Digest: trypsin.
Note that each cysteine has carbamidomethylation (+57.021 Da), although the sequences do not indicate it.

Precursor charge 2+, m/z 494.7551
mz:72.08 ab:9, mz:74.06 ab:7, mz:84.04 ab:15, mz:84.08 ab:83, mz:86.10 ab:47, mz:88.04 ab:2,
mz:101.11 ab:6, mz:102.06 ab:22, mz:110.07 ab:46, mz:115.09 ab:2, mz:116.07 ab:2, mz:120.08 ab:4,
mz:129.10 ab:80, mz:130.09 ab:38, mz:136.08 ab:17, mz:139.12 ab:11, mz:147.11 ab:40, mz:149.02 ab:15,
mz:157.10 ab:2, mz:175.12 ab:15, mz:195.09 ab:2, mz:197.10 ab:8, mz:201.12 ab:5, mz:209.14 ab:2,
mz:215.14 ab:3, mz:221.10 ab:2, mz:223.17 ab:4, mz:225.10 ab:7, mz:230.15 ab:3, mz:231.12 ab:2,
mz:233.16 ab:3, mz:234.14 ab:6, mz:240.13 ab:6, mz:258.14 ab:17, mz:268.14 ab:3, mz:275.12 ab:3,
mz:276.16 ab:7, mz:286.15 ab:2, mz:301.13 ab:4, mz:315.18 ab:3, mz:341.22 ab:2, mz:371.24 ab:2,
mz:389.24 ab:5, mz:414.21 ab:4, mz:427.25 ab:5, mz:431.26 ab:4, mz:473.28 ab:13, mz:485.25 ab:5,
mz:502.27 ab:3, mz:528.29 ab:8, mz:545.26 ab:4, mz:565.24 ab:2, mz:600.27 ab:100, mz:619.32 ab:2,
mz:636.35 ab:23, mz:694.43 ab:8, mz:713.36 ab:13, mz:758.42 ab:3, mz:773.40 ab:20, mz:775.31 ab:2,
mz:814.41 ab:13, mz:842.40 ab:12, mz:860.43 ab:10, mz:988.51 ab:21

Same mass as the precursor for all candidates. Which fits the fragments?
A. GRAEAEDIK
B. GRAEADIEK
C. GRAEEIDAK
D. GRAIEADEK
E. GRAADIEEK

Option B.

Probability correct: 99%
Interpreted peaks: E-H2O immonium 84.04, K-NH3 immonium 84.08, L/I immonium 86.10, D immonium 88.04, K immonium 101.11, E immonium 102.06, y1-H2O 129.10, y1-NH3 130.09, y1 147.11, b2-NH3 197.10, y2-H2O 258.14, b3-NH3 268.14, y2 276.16, y3 389.24, b4 414.21, b5 485.25, b6 600.27, b7 713.36, a8 814.41, b8 842.40, precursor 988.51
Probable co-eluting peptide: KSHYGIQR/2 at m/z 494.77, with y1 175.12, y4 473.28, y5 636.35, y6 773.40, y7 860.43